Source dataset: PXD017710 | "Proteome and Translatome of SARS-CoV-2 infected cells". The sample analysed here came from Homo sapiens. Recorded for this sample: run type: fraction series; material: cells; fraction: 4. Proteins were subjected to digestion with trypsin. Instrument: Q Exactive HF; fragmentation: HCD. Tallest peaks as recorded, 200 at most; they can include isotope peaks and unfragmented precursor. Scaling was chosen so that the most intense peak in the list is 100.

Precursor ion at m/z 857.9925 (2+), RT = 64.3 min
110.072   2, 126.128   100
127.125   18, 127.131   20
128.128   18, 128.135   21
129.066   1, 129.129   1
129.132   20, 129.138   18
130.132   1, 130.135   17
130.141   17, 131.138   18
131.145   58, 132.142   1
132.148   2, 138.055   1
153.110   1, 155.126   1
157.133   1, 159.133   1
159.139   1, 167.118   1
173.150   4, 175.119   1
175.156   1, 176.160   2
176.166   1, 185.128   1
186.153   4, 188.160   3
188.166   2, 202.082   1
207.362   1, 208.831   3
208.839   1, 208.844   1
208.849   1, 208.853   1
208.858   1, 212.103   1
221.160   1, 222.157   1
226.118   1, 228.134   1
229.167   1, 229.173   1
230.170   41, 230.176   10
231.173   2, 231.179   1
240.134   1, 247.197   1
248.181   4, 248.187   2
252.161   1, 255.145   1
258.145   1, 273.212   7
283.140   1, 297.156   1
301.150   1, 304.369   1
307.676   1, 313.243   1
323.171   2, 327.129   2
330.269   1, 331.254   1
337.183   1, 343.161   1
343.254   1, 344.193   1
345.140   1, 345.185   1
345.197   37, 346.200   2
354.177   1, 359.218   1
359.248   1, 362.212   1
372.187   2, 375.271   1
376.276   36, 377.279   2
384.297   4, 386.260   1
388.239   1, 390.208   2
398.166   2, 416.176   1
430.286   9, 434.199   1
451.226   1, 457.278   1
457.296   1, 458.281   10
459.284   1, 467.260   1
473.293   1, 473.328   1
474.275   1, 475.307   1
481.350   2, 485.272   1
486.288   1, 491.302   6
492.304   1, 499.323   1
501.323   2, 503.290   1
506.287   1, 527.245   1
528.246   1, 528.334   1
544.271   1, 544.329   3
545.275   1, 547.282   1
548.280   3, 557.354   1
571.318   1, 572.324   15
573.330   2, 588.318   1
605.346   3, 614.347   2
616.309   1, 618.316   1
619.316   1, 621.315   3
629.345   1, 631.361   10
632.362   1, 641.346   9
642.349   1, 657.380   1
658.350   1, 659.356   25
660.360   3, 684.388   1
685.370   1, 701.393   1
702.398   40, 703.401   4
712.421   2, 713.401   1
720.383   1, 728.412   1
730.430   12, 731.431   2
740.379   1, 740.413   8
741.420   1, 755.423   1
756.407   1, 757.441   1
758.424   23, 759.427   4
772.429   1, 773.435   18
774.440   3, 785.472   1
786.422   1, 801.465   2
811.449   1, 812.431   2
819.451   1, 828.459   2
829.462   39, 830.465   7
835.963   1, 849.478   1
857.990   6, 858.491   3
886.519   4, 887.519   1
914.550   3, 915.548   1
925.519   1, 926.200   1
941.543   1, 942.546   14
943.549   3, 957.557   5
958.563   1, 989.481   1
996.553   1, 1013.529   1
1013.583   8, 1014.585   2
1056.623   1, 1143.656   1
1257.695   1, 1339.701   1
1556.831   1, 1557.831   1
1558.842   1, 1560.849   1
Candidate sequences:
1. (tmt)-DINSVAIAPNDK(tmt): firm
Mods: a TMT 6/10/11-plex tag on the N-terminus and a TMT 6/10/11-plex tag on K12 | Molecular formula: C69[13C]8H129N17[15N]2O24 | Calculated monoisotopic mass: 1713.9667 Da | Intensity explained: 85% | Bond coverage: 11 of 11 | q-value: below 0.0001 | From protein: Transducin beta-like protein 3 (TBL3, Q12788) | Position in protein: 481-492 | Organism: Homo sapiens | Order taken from the database: none
Identified fragments:
- 126.128: reporter ion
- 127.125: reporter ion
- 127.131: reporter ion
- 128.128: reporter ion
- 128.135: reporter ion
- 129.129: reporter ion
- 129.132: reporter ion
- 129.138: reporter ion
- 130.132: reporter ion
- 130.135: reporter ion
- 130.141: reporter ion
- 131.138: reporter ion
- 131.145: reporter ion
- 132.142: reporter ion 13C
- 132.148: reporter ion 13C
- 157.133: internal AI-CO
- 185.128: internal AI
- 202.082: internal NS
- 212.103: internal PN
- 228.134: internal IN
- 230.170: intact tag
- 231.173: intact tag 13C
- 240.134: internal SVA-H2O
- 258.145: internal SVA
- 283.140: internal APN
- 301.150: internal NSV
- 327.129: internal PND
- 345.197: b(1)+
- 346.200: b(1)+ 13C
- 359.248: y(1)-NH3+
- 372.187: internal NSVA
- 376.276: y(1)+
- 377.279: y(1)+ 13C
- 398.166: internal APND
- 430.286: a(2)+
- 458.281: b(2)+
- 459.284: b(2)+ 13C
- 473.293: y(2)-H2O+
- 474.275: y(2)-NH3+
- 491.302: y(2)+
- 492.304: y(2)+ 13C
- 544.329: a(3)+
- 572.324: b(3)+
- 573.330: b(3)+ 13C
- 588.318: y(3)-NH3+
- 605.346: y(3)+
- 631.361: a(4)+
- 632.362: a(4)+ 13C
- 641.346: b(4)-H2O+
- 642.349: b(4)-H2O+ 13C
- 659.356: b(4)+
- 660.360: b(4)+ 13C
- 684.388: y(4)-H2O+
- 685.370: y(4)-NH3+
- 702.398: y(4)+
- 703.401: y(4)+ 13C
- 730.430: a(5)+
- 731.431: a(5)+ 13C
- 740.413: b(5)-H2O+
- 741.420: b(5)-H2O+ 13C
- 755.423: y(5)-H2O+
- 756.407: y(5)-NH3+
- 758.424: b(5)+
- 759.427: b(5)+ 13C
- 773.435: y(5)+
- 774.440: y(5)+ 13C
- 801.465: a(6)+
- 811.449: b(6)-H2O+
- 812.431: b(6)-NH3+
- 829.462: b(6)+
- 830.465: b(6)+ 13C
- 849.478: parent-NH3++
- 857.990: parent++
- 858.491: parent++ 13C
- 886.519: y(6)+
- 887.519: y(6)+ 13C
- 914.550: a(7)+
- 915.548: a(7)+ 13C
- 925.519: b(7)-NH3+
- 942.546: b(7)+
- 943.549: b(7)+ 13C
- 957.557: y(7)+
- 958.563: y(7)+ 13C
- 996.553: b(8)-NH3+
- 1013.583: b(8)+
- 1014.585: b(8)+ 13C
- 1056.623: y(8)+
- 1143.656: y(9)+
- 1257.695: y(10)+
- 1339.701: b(11)+